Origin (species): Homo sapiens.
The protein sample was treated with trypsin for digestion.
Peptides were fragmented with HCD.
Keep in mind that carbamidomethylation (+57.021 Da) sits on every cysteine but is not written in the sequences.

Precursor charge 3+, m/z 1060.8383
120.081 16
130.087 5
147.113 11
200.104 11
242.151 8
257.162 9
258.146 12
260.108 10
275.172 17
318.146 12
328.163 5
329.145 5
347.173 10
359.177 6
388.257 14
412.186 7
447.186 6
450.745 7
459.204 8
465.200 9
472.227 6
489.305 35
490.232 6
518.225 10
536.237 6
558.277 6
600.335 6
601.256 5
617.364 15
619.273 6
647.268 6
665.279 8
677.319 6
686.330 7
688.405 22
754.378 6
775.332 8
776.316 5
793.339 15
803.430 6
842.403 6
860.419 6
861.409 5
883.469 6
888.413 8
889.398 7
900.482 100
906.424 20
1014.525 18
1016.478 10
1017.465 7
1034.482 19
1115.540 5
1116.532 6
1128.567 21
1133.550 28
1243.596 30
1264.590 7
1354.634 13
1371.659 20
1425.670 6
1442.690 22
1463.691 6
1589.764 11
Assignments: 900.482 is y8, 489.305 is y4, 1243.596 is y11, 1133.550 is b10, 1442.690 is y13, 688.405 is y6, 1128.567 is y10, 906.424 is b8, 1371.659 is y12, 1034.482 is b9, 1014.525 is y9, 275.172 is y2, 120.081 is imm(F), 617.364 is y5, 793.339 is b7, 388.257 is y3, 1354.634 is y12-NH3, 258.146 is y2-NH3, 1589.764 is y14, 200.104 is int(QA), 147.113 is y1, 1016.478 is b9-H2O, 260.108 is int(MQ), 347.173 is int(AQF), 257.162 is y2-H2O, 888.413 is b8-H2O, 665.279 is b6, 242.151 is int(QL), 775.332 is b7-H2O, 459.204 is int(MQAQ), 412.186 is int(PDAQ), 889.398 is b8-NH3, 1017.465 is b9-NH3, 1264.590 is b11, 450.745 is y8²⁺, 686.330 is y12²⁺, 1116.532 is b10-NH3, 803.430 is y7, 600.335 is y5-NH3, 1425.670 is y13-NH3, 1463.691 is b13, 677.319 is y12-H2O²⁺, 647.268 is b6-H2O, 359.177 is int(QVM), 130.087 is y1-NH3, 328.163 is int(QAQ), 1115.540 is b10-H2O, 776.316 is b7-NH3
Putative IDs:
#1 [+42.0106]-TSFTADQLQVMQAQFAQDNNPDAQTLQK, firm
Formula: C135H210N38O49S; Monoisotopic mass: 3179.4830 Da; Mass error: +3.2 ppm; Explained intensity: 86%; Bond coverage: 21 of 27; Protein: LIM/homeobox protein Lhx8 (LHX8, Q68G74); Protein positions: 230-257; Neutral mass: 3179.493 Da; Stretches of unproven order: T1-D6, Q12-A13